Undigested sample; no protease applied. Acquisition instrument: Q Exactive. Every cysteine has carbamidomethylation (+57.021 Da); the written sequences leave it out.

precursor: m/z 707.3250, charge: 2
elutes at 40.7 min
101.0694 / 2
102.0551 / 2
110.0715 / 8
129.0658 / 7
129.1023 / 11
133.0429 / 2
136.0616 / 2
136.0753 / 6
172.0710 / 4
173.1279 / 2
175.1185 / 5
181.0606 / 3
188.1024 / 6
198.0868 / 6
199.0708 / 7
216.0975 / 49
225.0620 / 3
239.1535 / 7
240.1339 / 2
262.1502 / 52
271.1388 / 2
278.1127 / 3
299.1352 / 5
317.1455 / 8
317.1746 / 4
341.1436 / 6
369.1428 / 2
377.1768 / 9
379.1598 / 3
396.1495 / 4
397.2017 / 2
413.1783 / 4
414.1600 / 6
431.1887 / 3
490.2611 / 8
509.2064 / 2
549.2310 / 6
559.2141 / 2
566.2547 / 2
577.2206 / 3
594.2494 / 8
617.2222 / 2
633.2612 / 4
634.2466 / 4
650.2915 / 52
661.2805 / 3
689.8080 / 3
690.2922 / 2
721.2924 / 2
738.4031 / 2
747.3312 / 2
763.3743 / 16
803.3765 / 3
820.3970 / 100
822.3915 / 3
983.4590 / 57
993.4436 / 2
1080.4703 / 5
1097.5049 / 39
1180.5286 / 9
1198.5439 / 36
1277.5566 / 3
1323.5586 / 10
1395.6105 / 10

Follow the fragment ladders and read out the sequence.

Precursor at m/z 707.3250 and 2+, hence neutral mass 1412.635 Da.

y series from the C-terminal end, starting value H2O + H+ (19.018):
y1 175.1185: +156.1007 = R
y2 262.1502: +87.0317 = S
y3 377.1768: +115.0266 = D
y4 490.2611: +113.0843 = L/I
y5 650.2915: +160.0304 = C(+57.02)
y6 763.3743: +113.0828 = L/I
y7 820.3970: +57.0227 = G
y8 983.4590: +163.0620 = Y
y9 1097.5049: +114.0459 = N
y10 1198.5439: +101.0390 = T
How far from the last y ion to MH+? 215.10 = a gap that fits N + T, or Q + S (order open)

b ladder as read from the N-terminus, with a proton (1.007) as the base:
b2 216.0975: +215.0902 = a gap that fits N + T, or Q + S (order open)
b3 317.1455: +101.0480 = T
b4 431.1887: +114.0432 = N
b5 594.2494: +163.0607 = Y

Reading, N- to C-terminus: <215.0902>TNYGLCLDSR (unresolved stretches are given as masses). Any L could be I.

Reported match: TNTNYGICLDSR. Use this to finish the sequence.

TN accounts for the 215.0902 gap (calc. 215.091).
Peptide mass: 1412.635 Da (calculated).

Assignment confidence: very high, 99%
Ions assigned:
133.0429: imm. C(cam)
136.0753: imm. Y
175.1185: y1+
188.1024: a2+
198.0868: b2-H2O+
199.0708: b2-NH3+
216.0975: b2+
262.1502: y2+
278.1127: int NY
299.1352: b3-H2O+
317.1455: b3+
377.1768: y3+
379.1598: int TNY
413.1783: b4-H2O+
414.1600: b4-NH3+
431.1887: b4+
490.2611: y4+
566.2547: a5+
577.2206: b5-NH3+
594.2494: b5+
633.2612: b6-H2O+
634.2466: b6-NH3+
650.2915: y5+
747.3312: b7-NH3+
763.3743: y6+
803.3765: y7-NH3+
820.3970: y7+
983.4590: y8+
1080.4703: y9-NH3+
1097.5049: y9+
1180.5286: y10-H2O+
1198.5439: y10+